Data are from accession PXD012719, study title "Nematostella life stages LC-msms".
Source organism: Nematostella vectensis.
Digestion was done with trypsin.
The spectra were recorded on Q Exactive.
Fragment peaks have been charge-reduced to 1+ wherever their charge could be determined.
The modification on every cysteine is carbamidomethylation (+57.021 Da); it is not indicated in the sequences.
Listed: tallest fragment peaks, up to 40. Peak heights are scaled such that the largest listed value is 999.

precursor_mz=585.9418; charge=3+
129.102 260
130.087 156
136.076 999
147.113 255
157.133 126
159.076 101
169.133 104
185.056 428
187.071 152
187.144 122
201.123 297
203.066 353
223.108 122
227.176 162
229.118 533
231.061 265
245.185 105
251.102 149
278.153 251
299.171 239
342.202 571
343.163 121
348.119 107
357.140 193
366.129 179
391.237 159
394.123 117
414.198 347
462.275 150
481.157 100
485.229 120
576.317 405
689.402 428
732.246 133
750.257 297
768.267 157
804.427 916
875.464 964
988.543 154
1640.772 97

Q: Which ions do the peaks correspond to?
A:
  136.076 immonium Y
  875.464 y8+
  804.427 y7+
  229.118 DI internal
  689.402 y6+
  576.317 y5+
  203.066 a2+
  414.198 ADIN internal
  201.123 DI-CO internal
  750.257 b7-H2O+
  231.061 b2+
  129.102 y1-H2O+
  147.113 y1+
  278.153 y2+
  299.171 INA internal
  366.129 a3+
  391.237 y3+
  768.267 b7+
  130.087 y1-NH3+
  988.543 y9+
  187.071 DA internal
  462.275 y4+
  251.102 YS internal
  223.108 YS-CO internal
  343.163 DIN internal
  394.123 b3+
  159.076 DA-CO internal
  481.157 b4+
  1640.772 y15+

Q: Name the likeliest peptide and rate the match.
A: {"DDYSDATLADINALMK": "99%"}

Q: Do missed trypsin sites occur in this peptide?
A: None.

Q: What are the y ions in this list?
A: y1, y2, y3, y4, y5, y6, y7, y8, y9 and y15.